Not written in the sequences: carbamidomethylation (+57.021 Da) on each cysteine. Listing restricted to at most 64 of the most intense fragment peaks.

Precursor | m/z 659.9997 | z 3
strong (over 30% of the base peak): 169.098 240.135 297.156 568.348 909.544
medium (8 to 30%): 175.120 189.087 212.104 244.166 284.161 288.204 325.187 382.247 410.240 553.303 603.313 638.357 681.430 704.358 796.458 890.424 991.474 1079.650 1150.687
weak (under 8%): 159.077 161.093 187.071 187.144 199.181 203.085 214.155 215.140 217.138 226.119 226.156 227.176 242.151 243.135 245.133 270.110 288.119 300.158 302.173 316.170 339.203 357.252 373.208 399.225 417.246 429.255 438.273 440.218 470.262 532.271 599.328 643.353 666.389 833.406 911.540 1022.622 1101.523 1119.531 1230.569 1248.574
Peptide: STLAMLLEGATGETADEIR
Confidence in the match: 99%
Not ruled out: none in contention
PTMs: none
Bonds covered: 14 of 18
Observed mass: 1976.977 Da
Order taken from the database: S1-T2, M5-L7, G9-A10
Annotated peaks: 161.093 a2+, 175.120 y1+, 189.087 b2+, 270.110 TGE-H2O internal, 284.161 b3-H2O+, 288.119 TGE internal, 288.204 y2+, 300.158 LEG internal, 302.173 b3+, 316.170 LAM internal, 373.208 b4+, 417.246 y3+, 429.255 LAML internal, 532.271 y4+, 599.328 b6-H2O+, 603.313 y5+, 704.358 y6+, 833.406 y7+, 890.424 y8+, 991.474 y9+, 1101.523 y11-H2O+, 1119.531 y11+, 1230.569 y12-H2O+, 1248.574 y12+

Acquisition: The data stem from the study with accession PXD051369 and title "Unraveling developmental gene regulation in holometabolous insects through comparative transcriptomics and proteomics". The material is from Bombyx mori. The peptides come from proteins digested with trypsin. Recorded with HCD fragmentation (instrument: Orbitrap Exploris 480).